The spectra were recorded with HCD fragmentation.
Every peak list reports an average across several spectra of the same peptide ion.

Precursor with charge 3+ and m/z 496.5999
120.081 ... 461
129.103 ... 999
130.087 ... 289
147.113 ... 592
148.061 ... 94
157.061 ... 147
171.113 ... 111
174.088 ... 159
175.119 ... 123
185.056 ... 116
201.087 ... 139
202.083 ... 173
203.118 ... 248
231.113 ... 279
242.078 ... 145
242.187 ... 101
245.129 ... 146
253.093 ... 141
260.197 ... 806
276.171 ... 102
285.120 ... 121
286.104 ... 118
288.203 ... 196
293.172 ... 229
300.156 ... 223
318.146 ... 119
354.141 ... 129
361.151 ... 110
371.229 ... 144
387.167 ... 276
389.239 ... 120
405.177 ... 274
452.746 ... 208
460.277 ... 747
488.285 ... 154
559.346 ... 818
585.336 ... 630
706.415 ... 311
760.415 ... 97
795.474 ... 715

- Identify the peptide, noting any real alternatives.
  NSTDFKPLPAEIR
Estimated probability: 0.99

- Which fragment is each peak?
  y1 = 175.119, y2 = 288.203, y4 = 488.285, y5 = 585.336, y5²⁺ = 293.172, y7 = 795.474, b2 = 202.083, y7-H2O²⁺ = 389.239, b2-NH3 = 185.056, b3-H2O = 285.120, b3-NH3 = 286.104, a2 = 174.088, F immonium = 120.081

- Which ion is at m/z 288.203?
  You are looking at y2 at m/z 288.203, which corresponds to the last 2 residues (IR), charge 1+.

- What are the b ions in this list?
  b2.

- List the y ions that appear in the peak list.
  y1, y2, y4, y5 and y7.